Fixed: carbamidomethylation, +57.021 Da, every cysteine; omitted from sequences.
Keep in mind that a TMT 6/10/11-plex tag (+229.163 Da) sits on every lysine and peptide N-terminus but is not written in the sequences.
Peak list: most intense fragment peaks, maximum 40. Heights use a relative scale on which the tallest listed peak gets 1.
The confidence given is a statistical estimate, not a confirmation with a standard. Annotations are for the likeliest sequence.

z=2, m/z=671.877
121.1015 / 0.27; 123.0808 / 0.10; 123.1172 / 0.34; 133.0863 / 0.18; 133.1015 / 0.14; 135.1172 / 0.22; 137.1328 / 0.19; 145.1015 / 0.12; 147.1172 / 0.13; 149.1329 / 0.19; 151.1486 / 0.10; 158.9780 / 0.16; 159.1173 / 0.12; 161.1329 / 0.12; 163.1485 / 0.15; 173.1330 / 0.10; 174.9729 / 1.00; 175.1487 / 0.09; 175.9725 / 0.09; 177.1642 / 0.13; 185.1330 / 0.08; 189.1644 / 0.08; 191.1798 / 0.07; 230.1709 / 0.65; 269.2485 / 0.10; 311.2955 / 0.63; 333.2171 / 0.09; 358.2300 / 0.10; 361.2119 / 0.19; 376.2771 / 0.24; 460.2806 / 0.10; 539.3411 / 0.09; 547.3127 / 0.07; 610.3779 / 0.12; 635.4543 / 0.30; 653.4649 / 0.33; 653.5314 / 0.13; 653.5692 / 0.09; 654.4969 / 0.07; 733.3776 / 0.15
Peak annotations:
  376.2771 y1
  539.3411 y2
  610.3779 y3
  361.2119 b1
  460.2806 b2
  547.3127 b3
  733.3776 b5
  333.2171 a1
  230.1709 tag ion
Peptide: MVSADAYK, probability 90%
Modified residues: only the fixed ones
Calculated monoisotopic mass: 1341.7368 Da
Neutral mass: 1341.739 Da
Order taken from the database: A4-D5

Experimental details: The sample was obtained from Mus musculus. Recorded for this sample: material: spinal cord, Triton X-100 insoluble fraction; extract: 0.5% Triton X-100 insoluble fraction. Digestion of the proteins employed trypsin. Instrument for these spectra: Orbitrap Fusion Lumos.